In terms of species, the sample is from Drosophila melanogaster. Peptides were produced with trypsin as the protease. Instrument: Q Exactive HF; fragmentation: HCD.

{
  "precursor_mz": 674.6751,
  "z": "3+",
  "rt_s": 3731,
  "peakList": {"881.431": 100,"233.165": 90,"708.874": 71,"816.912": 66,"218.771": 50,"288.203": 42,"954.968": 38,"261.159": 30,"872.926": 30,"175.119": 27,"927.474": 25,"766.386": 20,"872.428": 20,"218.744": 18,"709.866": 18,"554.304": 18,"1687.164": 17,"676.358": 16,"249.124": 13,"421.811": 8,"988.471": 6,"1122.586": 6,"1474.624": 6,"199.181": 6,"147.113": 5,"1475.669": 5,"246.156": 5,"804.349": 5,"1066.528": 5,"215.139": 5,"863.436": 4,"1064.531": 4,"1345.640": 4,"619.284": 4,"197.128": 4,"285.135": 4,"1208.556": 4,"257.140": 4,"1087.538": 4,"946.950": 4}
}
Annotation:
| m/z | ion |
|---|---|
| 175.119 | y1 |
| 288.203 | y2 |
| 554.304 | y4 |
| 927.474 | y7 |
| 708.874 | y11^2+ |
| 766.386 | y12^2+ |
| 816.912 | y13^2+ |
| 881.431 | y14^2+ |
| 954.968 | y15^2+ |
| 261.159 | b2 |
| 872.428 | y14-H2O^2+ |
| 872.926 | y14-NH3^2+ |
| 233.165 | a2 |
Peptide call: LFETDGYLRPFEHEIR
Certainty: secure
Molecular formula: C93H136N24O27
Theoretical neutral mass: 2021.0007 Da
Precursor error: +1.4 ppm
Explained intensity: 71%
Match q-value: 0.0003
Measured neutral mass: 2021.003 Da